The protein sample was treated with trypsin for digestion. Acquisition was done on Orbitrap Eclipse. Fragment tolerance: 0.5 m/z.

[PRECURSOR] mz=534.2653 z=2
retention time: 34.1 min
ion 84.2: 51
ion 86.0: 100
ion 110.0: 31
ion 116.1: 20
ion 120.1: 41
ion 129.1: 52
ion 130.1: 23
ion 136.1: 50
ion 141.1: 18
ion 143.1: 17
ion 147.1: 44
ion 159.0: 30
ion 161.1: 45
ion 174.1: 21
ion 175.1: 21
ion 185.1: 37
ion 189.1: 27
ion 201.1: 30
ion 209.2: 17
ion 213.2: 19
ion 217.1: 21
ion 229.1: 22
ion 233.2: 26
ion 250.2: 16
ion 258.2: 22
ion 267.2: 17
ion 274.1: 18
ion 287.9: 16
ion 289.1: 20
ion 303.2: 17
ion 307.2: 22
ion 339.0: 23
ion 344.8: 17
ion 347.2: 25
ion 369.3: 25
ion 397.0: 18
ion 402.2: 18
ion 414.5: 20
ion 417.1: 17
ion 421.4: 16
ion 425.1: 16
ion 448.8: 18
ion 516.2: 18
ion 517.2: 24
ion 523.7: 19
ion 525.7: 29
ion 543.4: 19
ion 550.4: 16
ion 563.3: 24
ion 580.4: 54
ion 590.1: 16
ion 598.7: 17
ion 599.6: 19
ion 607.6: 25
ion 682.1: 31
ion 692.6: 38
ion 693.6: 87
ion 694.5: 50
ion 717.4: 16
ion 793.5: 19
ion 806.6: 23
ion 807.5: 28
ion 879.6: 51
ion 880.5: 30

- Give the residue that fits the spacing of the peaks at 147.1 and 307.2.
  For a gap of 160.1, the match is cysteine (C) with carbamidomethylation, with residue mass 160.0.

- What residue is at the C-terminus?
  Lysine (K).

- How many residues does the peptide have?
  Residue count: 9.

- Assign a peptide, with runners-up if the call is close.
  TSSVLC[+57.0215]LC[+57.0215]K
Estimated confidence: firm, 99%

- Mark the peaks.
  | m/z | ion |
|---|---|
| 147.1 | y1 |
| 307.2 | y2 |
| 580.4 | y4 |
| 693.6 | y5 |
| 397.0 | y6(2+) |
| 879.6 | y7 |
| 189.1 | b2 |
| 129.1 | y1-H2O |
| 289.1 | y2-H2O |
| 563.3 | y4-NH3 |
| 258.2 | b3-H2O |
| 161.1 | a2 |
| 347.2 | y5(2+) or a4 |
| 86.0 | immonium L/I |
| 694.5 | y5+i |
| 880.5 | y7+i |